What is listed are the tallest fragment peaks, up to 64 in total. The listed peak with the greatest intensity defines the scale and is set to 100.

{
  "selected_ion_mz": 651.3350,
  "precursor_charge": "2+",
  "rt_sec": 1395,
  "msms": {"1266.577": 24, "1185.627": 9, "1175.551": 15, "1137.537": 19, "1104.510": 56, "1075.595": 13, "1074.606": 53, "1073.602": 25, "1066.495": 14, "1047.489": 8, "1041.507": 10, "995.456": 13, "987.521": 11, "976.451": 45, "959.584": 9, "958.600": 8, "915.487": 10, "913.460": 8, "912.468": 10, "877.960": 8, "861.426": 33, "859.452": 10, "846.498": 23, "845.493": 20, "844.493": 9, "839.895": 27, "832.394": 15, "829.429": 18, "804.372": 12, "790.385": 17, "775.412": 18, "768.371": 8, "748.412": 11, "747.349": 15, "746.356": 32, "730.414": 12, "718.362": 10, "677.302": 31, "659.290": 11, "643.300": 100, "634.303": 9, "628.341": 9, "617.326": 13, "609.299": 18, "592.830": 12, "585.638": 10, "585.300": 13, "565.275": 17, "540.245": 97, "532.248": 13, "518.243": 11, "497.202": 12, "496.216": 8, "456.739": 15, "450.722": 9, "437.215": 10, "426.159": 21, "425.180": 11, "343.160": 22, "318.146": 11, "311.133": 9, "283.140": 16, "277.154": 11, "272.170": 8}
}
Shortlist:
  IFEHFDQLPR (good, 90%)
PTMs: none; Chemical formula: C61H88N16O16; Calculated monoisotopic mass: 1300.6564 Da; Mass error: -0.7 ppm; Share of listed intensity explained: 6%; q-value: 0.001; From protein: Tetratricopeptide repeat protein (MXAN_4870, Q1D2U5); Location: 955-964; Neutral mass: 1300.655 Da; Order taken from the database: I1-F2, D6-L8, P9-R10
Peak labels: 272.170: y_2, 456.739: y_7(2+), 628.341: y_5, 775.412: y_6, 912.468: y_7, 1041.507: y_8

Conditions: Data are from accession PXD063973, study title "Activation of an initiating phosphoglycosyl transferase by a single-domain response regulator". Sample: Myxococcus xanthus DK 1622. The sample: strain: DK1622 background; material: cells. Protein digestion was performed with trypsin. Precursors were fragmented using HCD; instrument: Orbitrap Exploris 480.